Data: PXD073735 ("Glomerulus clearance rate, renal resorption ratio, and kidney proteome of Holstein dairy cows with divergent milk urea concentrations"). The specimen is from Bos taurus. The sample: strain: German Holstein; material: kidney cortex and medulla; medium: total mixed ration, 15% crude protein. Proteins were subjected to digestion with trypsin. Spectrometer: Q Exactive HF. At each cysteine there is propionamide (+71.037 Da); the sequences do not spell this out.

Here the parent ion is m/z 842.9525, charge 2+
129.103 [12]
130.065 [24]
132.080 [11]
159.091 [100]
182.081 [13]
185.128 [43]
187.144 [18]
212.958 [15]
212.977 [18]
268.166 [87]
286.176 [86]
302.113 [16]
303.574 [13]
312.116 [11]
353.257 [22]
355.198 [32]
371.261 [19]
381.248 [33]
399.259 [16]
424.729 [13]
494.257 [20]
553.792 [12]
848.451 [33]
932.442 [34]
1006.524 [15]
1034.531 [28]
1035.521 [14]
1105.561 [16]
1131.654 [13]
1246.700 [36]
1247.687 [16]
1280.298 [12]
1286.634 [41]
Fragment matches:
mz,ion
182.08,y1+
932.44,y8+
1286.63,y11+
185.13,b2+
286.18,b3+
399.26,b4+
1246.70,b12+
268.17,b3-H2O+
381.25,b4-H2O+
371.26,a4+
302.11,internal DW
355.20,internal PEK
494.26,internal PPAID
159.09,imm(W)
Best match: LATLPEKPPAIDWAY
Confidence: high
Other candidates: none close
Modified residues: none
Molecular formula: C81H121N17O22
Monoisotopic mass: 1683.8872 Da
Mass error: +1.9 ppm
Intensity explained: 65%
Bonds covered: 6 of 14
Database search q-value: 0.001
Neutral mass: 1683.890 Da
Termini: one end was not made by the enzyme
Order not shown by the fragments: L1-A2, P5-K7, P8-D12, W13-A14